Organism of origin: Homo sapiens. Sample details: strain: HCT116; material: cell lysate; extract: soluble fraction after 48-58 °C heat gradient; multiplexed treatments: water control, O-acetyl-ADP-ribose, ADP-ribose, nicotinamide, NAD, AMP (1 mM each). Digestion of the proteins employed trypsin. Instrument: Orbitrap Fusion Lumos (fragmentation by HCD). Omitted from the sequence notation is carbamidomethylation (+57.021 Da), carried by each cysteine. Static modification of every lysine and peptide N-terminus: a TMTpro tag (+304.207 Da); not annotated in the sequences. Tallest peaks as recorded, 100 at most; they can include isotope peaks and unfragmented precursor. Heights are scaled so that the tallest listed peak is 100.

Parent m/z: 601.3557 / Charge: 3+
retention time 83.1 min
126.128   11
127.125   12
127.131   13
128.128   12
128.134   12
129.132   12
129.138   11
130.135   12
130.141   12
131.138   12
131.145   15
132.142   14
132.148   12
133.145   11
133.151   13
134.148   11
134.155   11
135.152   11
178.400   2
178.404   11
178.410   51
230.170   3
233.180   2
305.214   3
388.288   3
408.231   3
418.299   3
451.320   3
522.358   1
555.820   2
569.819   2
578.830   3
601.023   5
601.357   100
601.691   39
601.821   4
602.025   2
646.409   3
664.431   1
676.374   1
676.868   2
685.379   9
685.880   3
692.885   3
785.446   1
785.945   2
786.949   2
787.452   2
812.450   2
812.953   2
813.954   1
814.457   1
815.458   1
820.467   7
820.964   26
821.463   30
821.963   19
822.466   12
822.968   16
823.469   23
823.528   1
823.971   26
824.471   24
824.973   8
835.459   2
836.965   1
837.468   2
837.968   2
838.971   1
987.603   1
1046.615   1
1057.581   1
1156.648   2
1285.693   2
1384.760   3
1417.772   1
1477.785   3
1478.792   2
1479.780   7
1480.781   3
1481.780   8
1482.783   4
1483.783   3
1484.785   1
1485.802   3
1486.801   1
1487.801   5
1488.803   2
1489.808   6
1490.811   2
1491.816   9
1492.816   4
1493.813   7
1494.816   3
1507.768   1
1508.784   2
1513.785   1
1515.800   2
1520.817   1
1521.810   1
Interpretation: LVEVIEEVNK, carrying a sodium ion in place of a proton (+21.982 Da) at an undetermined site
Estimated confidence: 0.40
Other possibilities: something else (0.60)
Fragment annotation: 126.128: reporter, 127.125: reporter, 127.131: reporter, 128.128: reporter, 128.134: reporter, 129.132: reporter, 129.138: reporter, 130.135: reporter, 130.141: reporter, 131.138: reporter, 131.145: reporter, 132.142: reporter, 132.148: reporter, 133.145: reporter, 133.151: reporter, 134.148: reporter, 134.155: reporter, 135.152: reporter, 305.214: tag ion, 408.231: y4 2+, 418.299: b1, 451.320: y1, 569.819: y7-H2O 2+, 578.830: y7 2+, 601.357: parent 3+, 601.691: parent 3+ isotope, 602.025: parent 3+ 2nd isotope, 646.409: b3, 664.431: y3, 692.885: y9 2+, 815.458: y4, 987.603: b6, 1057.581: y6, 1156.648: y7, 1285.693: y8, 1384.760: y9